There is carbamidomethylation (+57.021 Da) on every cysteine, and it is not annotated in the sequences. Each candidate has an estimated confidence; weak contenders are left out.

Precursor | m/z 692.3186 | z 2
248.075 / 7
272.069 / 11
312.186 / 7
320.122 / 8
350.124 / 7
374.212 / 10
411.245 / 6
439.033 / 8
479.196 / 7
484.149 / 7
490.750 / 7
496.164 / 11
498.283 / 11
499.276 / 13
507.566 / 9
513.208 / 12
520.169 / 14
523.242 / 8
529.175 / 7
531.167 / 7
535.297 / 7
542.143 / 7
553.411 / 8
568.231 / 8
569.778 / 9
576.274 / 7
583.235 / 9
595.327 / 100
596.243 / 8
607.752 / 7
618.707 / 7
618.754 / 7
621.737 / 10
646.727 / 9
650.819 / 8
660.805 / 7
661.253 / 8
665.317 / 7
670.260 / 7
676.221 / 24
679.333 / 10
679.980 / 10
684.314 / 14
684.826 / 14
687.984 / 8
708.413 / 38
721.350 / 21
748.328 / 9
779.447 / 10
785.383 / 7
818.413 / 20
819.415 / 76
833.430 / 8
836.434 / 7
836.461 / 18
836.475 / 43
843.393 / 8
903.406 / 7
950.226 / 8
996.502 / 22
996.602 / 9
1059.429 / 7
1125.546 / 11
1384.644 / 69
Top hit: EEECGALPSVHR 99%
Modified residues: only the fixed ones
Elemental formula: C56H90N18O21S
Mass error: -1.6 ppm
Matched intensity: 30%
Bonds covered: 8 of 11
Fragment ions:
  411.25 y3
  498.28 y4
  595.33 y5
  676.22 b6
  708.41 y6
  779.45 y7
  836.48 y8
  996.50 y9
  1125.55 y10

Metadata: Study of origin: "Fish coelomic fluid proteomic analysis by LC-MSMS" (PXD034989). The peptides come from proteins digested with trypsin. Data were collected on timsTOF Pro.